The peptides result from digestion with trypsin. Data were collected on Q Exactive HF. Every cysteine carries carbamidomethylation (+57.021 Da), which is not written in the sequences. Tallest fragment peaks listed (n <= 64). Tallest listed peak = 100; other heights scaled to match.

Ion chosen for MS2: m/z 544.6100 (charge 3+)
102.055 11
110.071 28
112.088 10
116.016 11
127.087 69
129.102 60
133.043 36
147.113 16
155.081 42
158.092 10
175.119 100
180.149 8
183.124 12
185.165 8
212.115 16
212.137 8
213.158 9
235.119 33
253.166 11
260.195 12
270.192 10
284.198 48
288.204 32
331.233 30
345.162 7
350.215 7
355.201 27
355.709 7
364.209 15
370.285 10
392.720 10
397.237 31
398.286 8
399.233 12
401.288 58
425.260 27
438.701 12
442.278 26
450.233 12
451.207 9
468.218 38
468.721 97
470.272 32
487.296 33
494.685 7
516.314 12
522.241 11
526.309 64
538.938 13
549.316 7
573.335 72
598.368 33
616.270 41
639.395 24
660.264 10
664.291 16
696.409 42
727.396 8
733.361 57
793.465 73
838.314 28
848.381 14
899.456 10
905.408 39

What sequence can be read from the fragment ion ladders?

The precursor is at m/z 544.6100, its charge is 3+, and its neutral mass is 1630.808 Da.

Here is the y series, read from the C-terminus and starting from water plus a proton (19.018):
y1 175.119: +156.101 = R
y2 288.204: +113.085 = L/I
y3 401.288: +113.084 = L/I
y4 516.314: +115.026 = D
y5 573.335: +57.021 = G
y6 733.361: +160.026 = C(+57.02)
y7 848.381: +115.020 = D
y8 905.408: +57.027 = G
Gap between the last y ion and the whole peptide (MH+): 726.41 = a gap that this step does not resolve

b-ion ladder, read starting at the N-terminus, from a single proton (1.007):
b2 270.192: +269.185 = a gap that fits L/I + R (order open)
b3 399.233: +129.041 = E
b4 470.272: +71.039 = A
b5 598.368: +128.096 = K
b? 899.456: +301.088 = a gap that fits D + W (order open)

Joining the ladders at b 598.368 and y 905.408: 129.05 = E

Reading, N- to C-terminus: <gap 269.185>EAKEGDCGDLLR (unresolved stretches are given as masses). Mass does not tell L from I, so L stands for either.

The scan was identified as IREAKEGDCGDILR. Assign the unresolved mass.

The gap of 269.185 is IR, calculated 269.185.
The whole peptide comes to 1630.810 Da, against 1630.808 measured.

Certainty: confident, 99%
Fragment ions:
imm(E): 102.055
imm(R-NH3): 112.088
b2-NH3(2+): 127.087
imm(C(cam)): 133.043
y1-NH3: 158.092
y1: 175.119
b2-NH3: 253.166
b2: 270.192
y2: 288.204
b6-H2O(2+): 355.201
b6(2+): 364.209
b7(2+): 392.720
b3: 399.233
y3: 401.288
a4: 442.278
b8(2+): 450.233
b4: 470.272
y4: 516.314
parent-NH3(3+): 538.938
y5: 573.335
b5: 598.368
b11(2+): 616.270
b12-NH3(2+): 664.291
y6: 733.361
y7: 848.381
b8: 899.456
y8: 905.408